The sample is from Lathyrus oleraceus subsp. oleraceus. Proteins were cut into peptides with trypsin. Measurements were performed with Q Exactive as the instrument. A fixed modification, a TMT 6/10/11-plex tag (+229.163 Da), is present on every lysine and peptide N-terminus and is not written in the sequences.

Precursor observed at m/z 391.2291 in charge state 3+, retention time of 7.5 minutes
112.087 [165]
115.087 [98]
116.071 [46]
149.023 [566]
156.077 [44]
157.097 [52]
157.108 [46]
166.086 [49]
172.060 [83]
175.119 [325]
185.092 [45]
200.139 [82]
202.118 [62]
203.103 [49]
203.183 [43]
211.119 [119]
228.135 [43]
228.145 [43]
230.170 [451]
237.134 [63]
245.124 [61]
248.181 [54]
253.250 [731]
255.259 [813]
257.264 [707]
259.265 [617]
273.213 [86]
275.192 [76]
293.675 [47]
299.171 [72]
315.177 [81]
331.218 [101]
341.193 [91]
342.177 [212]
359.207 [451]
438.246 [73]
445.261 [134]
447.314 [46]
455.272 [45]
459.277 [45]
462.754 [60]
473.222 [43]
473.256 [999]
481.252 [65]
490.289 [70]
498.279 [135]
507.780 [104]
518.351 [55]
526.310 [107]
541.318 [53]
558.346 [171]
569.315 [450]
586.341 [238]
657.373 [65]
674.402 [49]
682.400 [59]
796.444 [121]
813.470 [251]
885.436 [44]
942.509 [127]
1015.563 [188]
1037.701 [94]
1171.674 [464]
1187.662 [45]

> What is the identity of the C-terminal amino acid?
Arginine, written R.

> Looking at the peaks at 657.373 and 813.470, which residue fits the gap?
Between the peaks lies a gap of 156.097, matching arginine (R), for which the residue mass is 156.101.

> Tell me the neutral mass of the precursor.
Using (m/z − 1.00728) × 3, the mass is 1170.665 Da.

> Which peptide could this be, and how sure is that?
ENIARPSR
Certainty: secure, 99%

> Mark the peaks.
[(175.12, "y1"), (293.68, "y5 2+"), (473.26, "b2"), (586.34, "b3"), (657.37, "b4"), (813.47, "b5"), (157.11, "y1-H2O"), (245.12, "y2-NH3"), (341.19, "y3-H2O"), (342.18, "y3-NH3"), (498.28, "y4-NH3"), (682.40, "y6-NH3"), (569.32, "b3-NH3"), (796.44, "b5-NH3"), (331.22, "a1"), (445.26, "a2"), (558.35, "a3"), (1171.67, "p"), (299.17, "internal NIA"), (455.27, "internal NIAR"), (112.09, "imm(R-NH3)"), (230.17, "intact tag")]

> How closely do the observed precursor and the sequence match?
Theory gives m/z 391.2297; the error is then -1.5 ppm.

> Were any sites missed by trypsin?
No missed sites.

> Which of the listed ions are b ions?
b2, b3, b4 and b5.